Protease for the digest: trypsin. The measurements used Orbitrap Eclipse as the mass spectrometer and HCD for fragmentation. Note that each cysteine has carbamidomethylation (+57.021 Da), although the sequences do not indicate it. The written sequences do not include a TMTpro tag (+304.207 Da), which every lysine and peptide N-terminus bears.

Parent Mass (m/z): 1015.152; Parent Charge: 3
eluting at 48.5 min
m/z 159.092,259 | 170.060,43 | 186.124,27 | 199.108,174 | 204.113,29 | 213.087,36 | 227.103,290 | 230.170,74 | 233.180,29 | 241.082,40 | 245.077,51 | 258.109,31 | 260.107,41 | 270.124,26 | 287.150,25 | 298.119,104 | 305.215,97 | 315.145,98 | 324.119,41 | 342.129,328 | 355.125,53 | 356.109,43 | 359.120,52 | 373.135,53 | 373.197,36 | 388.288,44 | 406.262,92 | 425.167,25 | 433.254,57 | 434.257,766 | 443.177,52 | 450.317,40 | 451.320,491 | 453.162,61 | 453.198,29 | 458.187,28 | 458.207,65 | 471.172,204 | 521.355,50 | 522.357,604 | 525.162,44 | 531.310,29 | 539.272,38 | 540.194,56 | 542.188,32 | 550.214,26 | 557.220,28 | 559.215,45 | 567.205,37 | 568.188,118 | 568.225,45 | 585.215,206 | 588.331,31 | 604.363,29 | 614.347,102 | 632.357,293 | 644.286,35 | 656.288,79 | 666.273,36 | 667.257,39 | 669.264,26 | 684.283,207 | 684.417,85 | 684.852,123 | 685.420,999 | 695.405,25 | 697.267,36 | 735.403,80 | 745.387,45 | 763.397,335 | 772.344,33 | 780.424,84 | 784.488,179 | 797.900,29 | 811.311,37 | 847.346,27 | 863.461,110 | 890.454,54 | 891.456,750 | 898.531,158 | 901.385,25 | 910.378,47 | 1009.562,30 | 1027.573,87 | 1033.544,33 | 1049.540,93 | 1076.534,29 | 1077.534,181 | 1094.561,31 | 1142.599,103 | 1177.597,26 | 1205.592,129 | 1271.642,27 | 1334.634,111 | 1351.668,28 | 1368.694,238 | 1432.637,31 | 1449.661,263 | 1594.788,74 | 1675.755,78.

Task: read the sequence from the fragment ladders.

Precursor at m/z 1015.152 and 3+, hence neutral mass 3042.434 Da.

y ions in order from the C-terminus, measured from water plus a proton (19.018):
y1 451.320: +432.302 = K(+304.21)
y2 522.357: +71.037 = A
y3 685.420: +163.063 = Y
y4 784.488: +99.068 = V
y5 898.531: +114.043 = N
y6 1027.573: +129.042 = E
y7 1142.599: +115.026 = D
y8 1271.642: +129.043 = E
y9 1368.694: +97.052 = P
y11 1594.788: +226.094 = a gap consistent with E + P
Between the last y ion and the whole peptide (MH+): 1448.65 = a gap (residues unknown)

Take a proton (1.007) as the start and read the b series from the N-terminus:
b1 434.257: +433.250 = E with the terminal +304.21
b2 531.310: +97.053 = P
b3 632.357: +101.047 = T
b4 763.397: +131.040 = M
b5 891.456: +128.059 = Q
b6 1077.534: +186.078 = W
b7 1205.592: +128.058 = Q
b8 1334.634: +129.042 = E
b9 1449.661: +115.027 = D
b11 1675.755: +226.094 = a gap consistent with E + P

What the steps support is EPTMQWQED[226.094 Da]PEDENVYAK; they leave the rest open.

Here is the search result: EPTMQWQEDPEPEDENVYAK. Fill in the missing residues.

PE accounts for the 226.094 gap (calc. 226.095).
Peptide mass: 3042.441 Da (calculated).

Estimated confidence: confident, 99%
Assignments:
m/z 685.420: y(3)+
m/z 434.257: b(1)+
m/z 891.456: b(5)+
m/z 522.357: y(2)+
m/z 451.320: y(1)+
m/z 763.397: b(4)+
m/z 342.129: int(EDP)
m/z 632.357: b(3)+
m/z 227.103: int(PE)
m/z 1449.661: b(9)+
m/z 159.092: Imm-W
m/z 1368.694: y(9)+
m/z 684.283: int(PEDENV)
m/z 585.215: int(PEDEN)
m/z 471.172: int(EDPE)
m/z 1077.534: b(6)+
m/z 784.488: y(4)+
m/z 199.108: int(PT)
m/z 898.531: y(5)+
m/z 1205.592: b(7)+
m/z 684.852: y(9)++
m/z 1334.634: b(8)+
m/z 863.461: a(5)+
m/z 1142.599: y(7)+
m/z 614.347: b(3)-H2O+
m/z 315.145: int(QW)
m/z 305.215: intact tag
m/z 1049.540: a(6)+
m/z 406.262: a(1)+
m/z 1027.573: y(6)+
m/z 735.403: a(4)+
m/z 1675.755: b(11)+
m/z 1594.788: y(11)+
m/z 458.207: int(PTMQ)
m/z 373.135: int(QED)
m/z 355.125: int(QED-H2O)
m/z 359.120: int(DEN)
m/z 245.077: int(ED)
m/z 568.225: int(PEPED)
m/z 559.215: int(WQED)
m/z 745.387: b(4)-H2O+
m/z 324.119: int(EDP-H2O)
m/z 260.107: int(MQ)
m/z 213.087: int(DP)
m/z 697.267: int(PEPEDE)
m/z 644.286: int(PTMQW)
m/z 772.344: int(PTMQWQ)
m/z 258.109: int(QE)
m/z 1432.637: b(9)-NH3+
m/z 1009.562: y(6)-H2O+
m/z 797.900: y(11)++
m/z 453.198: int(PEPE)
m/z 531.310: b(2)+
m/z 604.363: a(3)+
m/z 1351.668: y(9)-NH3+
m/z 458.187: int(DENV)
m/z 1271.642: y(8)+
m/z 1177.597: a(7)+
m/z 287.150: int(QW-CO)